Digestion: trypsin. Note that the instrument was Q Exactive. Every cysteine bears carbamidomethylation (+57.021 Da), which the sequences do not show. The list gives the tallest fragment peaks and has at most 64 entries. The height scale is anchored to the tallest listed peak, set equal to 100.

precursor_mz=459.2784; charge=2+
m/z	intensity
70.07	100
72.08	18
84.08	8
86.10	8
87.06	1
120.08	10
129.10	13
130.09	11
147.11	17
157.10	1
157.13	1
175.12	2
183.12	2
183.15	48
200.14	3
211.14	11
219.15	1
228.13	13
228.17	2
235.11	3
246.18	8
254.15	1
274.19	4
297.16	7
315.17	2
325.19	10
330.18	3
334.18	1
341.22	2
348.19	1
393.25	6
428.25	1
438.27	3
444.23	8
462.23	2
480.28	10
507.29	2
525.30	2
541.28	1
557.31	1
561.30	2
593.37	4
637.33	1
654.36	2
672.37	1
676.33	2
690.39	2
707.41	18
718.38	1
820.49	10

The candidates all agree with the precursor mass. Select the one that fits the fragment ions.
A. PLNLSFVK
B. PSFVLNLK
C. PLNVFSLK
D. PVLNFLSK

Answer: A (PLNLSFVK). Matched b and y ions per candidate: 12 for A, 2 for B, 6 for C and 2 for D.

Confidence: very high
Fragment assignments:
y1: 147.11
y2: 246.18
y3: 393.25
y4: 480.28
y5: 593.37
y6: 707.41
y7: 820.49
b2: 211.14
b3: 325.19
b4: 438.27
b5: 525.30
b6: 672.37
y1-H2O: 129.10
y1-NH3: 130.09
y6-NH3: 690.39
b5-H2O: 507.29
b6-H2O: 654.36
a2: 183.15
int(LN-CO): 200.14
int(LN): 228.13
int(SF): 235.11
int(NLS-H2O): 297.16
int(NLS): 315.17
int(LSF-H2O): 330.18
int(SFV): 334.18
int(LNL): 341.22
int(LSF): 348.19
int(LNLS): 428.25
P immonium: 70.07
V immonium: 72.08
K-NH3 immonium: 84.08
L/I immonium: 86.10
N immonium: 87.06
F immonium: 120.08